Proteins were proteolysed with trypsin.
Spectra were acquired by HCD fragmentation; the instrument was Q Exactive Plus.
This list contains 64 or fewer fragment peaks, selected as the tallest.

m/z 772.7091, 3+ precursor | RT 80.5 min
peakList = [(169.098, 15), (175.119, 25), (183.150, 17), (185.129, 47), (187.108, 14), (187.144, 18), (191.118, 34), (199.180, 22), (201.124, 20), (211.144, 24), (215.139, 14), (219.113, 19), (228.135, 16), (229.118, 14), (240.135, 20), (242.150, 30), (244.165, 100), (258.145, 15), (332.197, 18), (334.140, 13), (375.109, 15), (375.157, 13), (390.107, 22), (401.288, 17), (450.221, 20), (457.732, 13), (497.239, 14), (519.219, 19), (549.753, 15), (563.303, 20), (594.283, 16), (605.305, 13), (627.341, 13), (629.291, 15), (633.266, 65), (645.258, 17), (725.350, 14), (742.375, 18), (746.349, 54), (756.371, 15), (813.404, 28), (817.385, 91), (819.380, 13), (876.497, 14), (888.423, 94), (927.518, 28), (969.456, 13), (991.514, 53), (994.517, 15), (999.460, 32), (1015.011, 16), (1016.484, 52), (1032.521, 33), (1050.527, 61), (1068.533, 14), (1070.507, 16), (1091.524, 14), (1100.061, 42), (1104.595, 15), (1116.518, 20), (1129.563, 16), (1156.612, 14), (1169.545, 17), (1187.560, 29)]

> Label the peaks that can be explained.
- y2, 244.165
- y8, 888.423
- y7, 817.385
- y5, 633.266
- y6, 746.349
- y9, 1016.484
- internal-LA, 185.129
- y9-NH3, 999.460
- internal-LQ, 242.150
- b13, 1187.560
- b9, 813.404
- internal-NC(cam)D, 390.107
- internal-DL-CO, 201.124
- b12, 1116.518
- b3-H2O, 240.135
- y4, 519.219
- b8, 742.375
- b13-H2O, 1169.545
- internal-IN, 228.135
- y10, 1129.563
- b3, 258.145
- b7, 629.291
- b2-H2O, 169.098
- b2, 187.108
- internal-DL, 229.118
- b6-NH3, 497.239
- b8-NH3, 725.350

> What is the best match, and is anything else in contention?
VSAANADLATSDALQAAINC(cam)DPK
Probability correct: 99%

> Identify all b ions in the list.
b2, b3, b7, b8, b9, b12 and b13.